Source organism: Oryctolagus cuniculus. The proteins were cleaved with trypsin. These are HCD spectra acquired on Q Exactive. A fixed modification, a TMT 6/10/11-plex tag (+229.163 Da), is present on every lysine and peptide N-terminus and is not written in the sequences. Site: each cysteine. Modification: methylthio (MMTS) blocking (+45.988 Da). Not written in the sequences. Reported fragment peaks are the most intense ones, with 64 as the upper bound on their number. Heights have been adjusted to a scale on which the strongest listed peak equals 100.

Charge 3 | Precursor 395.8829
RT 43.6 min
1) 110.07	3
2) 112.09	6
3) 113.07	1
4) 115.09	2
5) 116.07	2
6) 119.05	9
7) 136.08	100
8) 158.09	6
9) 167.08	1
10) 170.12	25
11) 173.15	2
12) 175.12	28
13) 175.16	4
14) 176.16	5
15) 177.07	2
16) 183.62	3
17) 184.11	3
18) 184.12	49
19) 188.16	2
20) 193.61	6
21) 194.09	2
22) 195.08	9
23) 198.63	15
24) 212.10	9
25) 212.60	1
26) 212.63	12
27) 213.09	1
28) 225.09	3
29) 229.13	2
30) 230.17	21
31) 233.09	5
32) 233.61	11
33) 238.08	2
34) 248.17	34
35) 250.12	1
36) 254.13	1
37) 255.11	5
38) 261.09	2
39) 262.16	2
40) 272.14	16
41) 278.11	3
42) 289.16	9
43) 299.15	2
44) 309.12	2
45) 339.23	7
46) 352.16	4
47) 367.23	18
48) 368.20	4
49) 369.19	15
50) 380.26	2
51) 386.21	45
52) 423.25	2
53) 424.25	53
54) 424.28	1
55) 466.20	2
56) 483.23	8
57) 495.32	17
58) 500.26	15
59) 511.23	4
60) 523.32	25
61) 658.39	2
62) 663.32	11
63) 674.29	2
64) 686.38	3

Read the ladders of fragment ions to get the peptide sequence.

Neutral precursor mass: 1184.627 Da, from m/z 395.8829 at charge 3+.

The y-ion series, read from the C-terminus, with a start of 19.018 (water plus a proton):
y1 175.12: +156.10 = R
y2 289.16: +114.04 = N
y3 386.21: +97.05 = P
y4 500.26: +114.05 = N
y5 663.32: +163.06 = Y
Gap between the last y ion and the whole peptide (MH+): 522.31 = perhaps H + R, after taking off the terminal +229.16 (order unknown)

Starting from a proton (1.007), the b series reads from the N-terminus:
b1 367.23: +366.22 = H with the terminal +229.16
b2 424.25: +57.02 = G
b3 523.32: +99.07 = V
b4 686.38: +163.06 = Y

The matched peptide is HGVYNPNR, calculated mass 1184.625 Da.

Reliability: 0.99
Identified fragments: 136.08 -> imm. Y | 424.25 -> b2 | 184.12 -> b1^2 | 386.21 -> y3 | 175.12 -> y1 | 523.32 -> b3 | 230.17 -> cleaved tag | 367.23 -> b1 | 495.32 -> a3 | 272.14 -> y2-17 | 500.26 -> y4 | 369.19 -> y3-17 | 212.63 -> b2^2 | 663.32 -> y5 | 212.10 -> NP internal | 289.16 -> y2 | 483.23 -> y4-17 | 339.23 -> a1 | 158.09 -> y1-17 | 193.61 -> y3^2 | 112.09 -> imm. R-17 | 368.20 -> y3-18 | 110.07 -> imm. H | 184.11 -> NP-28 internal | 278.11 -> YN internal | 686.38 -> b4 | 658.39 -> a4 | 262.16 -> b3^2 | 250.12 -> YN-28 internal